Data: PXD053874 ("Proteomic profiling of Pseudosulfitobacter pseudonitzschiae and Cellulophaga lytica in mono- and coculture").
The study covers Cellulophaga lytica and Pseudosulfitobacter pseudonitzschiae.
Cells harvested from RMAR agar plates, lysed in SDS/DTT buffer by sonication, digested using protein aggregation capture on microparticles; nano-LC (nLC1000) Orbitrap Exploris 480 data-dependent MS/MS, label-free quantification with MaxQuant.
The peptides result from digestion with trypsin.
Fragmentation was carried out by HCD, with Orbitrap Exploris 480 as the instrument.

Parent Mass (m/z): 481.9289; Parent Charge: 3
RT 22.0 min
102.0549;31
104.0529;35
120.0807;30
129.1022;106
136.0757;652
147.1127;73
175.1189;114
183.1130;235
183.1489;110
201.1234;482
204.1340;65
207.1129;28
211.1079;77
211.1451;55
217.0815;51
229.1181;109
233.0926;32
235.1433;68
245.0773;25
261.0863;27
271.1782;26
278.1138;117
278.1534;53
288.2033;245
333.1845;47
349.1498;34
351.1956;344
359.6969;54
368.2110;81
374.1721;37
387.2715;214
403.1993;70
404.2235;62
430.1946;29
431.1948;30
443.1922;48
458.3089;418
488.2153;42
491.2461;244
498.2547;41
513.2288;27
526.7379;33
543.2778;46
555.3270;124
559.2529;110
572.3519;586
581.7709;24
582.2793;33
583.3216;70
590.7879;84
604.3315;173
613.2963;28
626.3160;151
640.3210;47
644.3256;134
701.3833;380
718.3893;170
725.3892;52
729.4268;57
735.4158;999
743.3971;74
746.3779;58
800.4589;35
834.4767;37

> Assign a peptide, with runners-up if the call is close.
DGKEITVPLSAEGK, 0.99

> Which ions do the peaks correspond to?
imm E = 102.05 | y1-18 = 129.10 | y1 = 147.11 | y2 = 204.13 | y7^2+ = 351.20 | b4 = 430.19 | y5 = 491.25 | internal PLSAE = 498.25 | b5 = 543.28 | y6 = 604.33 | b6-18 = 626.32 | b6 = 644.33 | y7 = 701.38 | b7-18 = 725.39 | b7 = 743.40 | y8 = 800.46
Looks chimeric with: EVYNAVLR (2+, m/z 482.27): y1 = 175.12 | b2 = 229.12 | y2 = 288.20 | y3 = 387.27 | y4 = 458.31 | y5 = 572.35 | y6 = 735.42